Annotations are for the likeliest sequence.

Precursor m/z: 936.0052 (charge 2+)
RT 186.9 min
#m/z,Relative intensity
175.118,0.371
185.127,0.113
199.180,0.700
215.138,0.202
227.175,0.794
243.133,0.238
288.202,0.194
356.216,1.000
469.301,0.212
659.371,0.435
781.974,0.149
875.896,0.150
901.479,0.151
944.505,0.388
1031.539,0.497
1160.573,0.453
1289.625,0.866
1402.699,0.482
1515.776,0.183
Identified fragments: 175.118 y1 +R, 288.202 y2 +I, 659.371 y5 +ELE, 944.505 y8 +GID, 1031.539 y9 +S, 1160.573 y10 +E, 1289.625 y11 +E, 1402.699 y12 +L, 1515.776 y13 +L, 227.175 b2 +LI, 356.216 b3 +E, 469.301 b4 +L, 199.180 a2, 215.138 internal IE-CO, 243.133 internal IE
Interpretation: LIELLEESGIDELEIR (0.99)
Modifications: none
Molecular formula: C82H139N19O30
Monoisotopic mass: 1869.9935 Da
Precursor error: +1.2 ppm
Share of listed intensity explained: 93%
Bond coverage: 10 of 15
From protein: Biotin carboxyl carrier protein of acetyl-CoA carboxylase (accB, P37799)
Neutral mass: 1869.996 Da
Order taken from the database: G9-D11, E12-E14

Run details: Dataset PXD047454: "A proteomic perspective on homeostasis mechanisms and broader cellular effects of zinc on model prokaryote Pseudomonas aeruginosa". Sample: Pseudomonas aeruginosa PAO1. Experimental condition: material: cells; medium: M9 minimal medium; time: 16 h (mid-log phase). The protease here was trypsin. Mass spectrometer used: Q Exactive.